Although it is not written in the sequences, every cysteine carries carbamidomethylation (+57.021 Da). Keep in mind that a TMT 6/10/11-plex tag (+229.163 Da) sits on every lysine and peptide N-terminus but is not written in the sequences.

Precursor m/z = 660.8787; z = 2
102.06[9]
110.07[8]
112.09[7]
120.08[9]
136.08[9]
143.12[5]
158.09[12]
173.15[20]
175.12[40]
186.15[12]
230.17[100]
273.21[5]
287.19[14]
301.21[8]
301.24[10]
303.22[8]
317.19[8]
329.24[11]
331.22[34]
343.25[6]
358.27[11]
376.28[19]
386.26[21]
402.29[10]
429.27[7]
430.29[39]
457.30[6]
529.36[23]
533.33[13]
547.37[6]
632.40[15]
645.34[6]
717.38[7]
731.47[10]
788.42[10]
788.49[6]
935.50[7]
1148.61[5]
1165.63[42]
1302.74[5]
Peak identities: 175.12: y1 +R; 317.19: y3 +AA; 788.42: y8; 935.50: y9 +F; 287.19: b1 +G; 386.26: b2 +V; 533.33: b3 +F; 632.40: b4 +V; 731.47: b5 +V; 788.49: b6 +G; 158.09: y1-NH3; 358.27: a2; 102.06: Imm-E; 112.09: Imm-R-NH3; 120.08: Imm-F; 230.17: intact tag
Plausible peptides:
- GVFVVGSEAAR: 99%
Modified residues: only the fixed ones; Formula: C56[13C]4H98N15[15N]O17; Calculated mass: 1319.7400 Da; Backbone bonds with an ion: 8 of 10; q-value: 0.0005; From protein: Glutamate dehydrogenase (gdhA1, Q0KEF0); Residues: 213-223; Organism: Cupriavidus necator; Neutral mass: 1319.743 Da; Residues whose order the peaks leave open: S7-E8

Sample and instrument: Source species: Cupriavidus necator H16. Cells lysed in urea or heated over a 30–100 °C gradient then lysed; tryptic digestion, TMT-10plex labelling for thermal profiling; nano-LC C18, 300 min gradient; Q Exactive positive mode, top-12 DDA HCD; MaxQuant search. Conditions of this sample: strain: H16; material: cells. The peptides result from digestion with trypsin. Spectra were acquired on Q Exactive. Peaks come from MaxQuant's processed lists, in which most multiply charged fragments are given as 1+.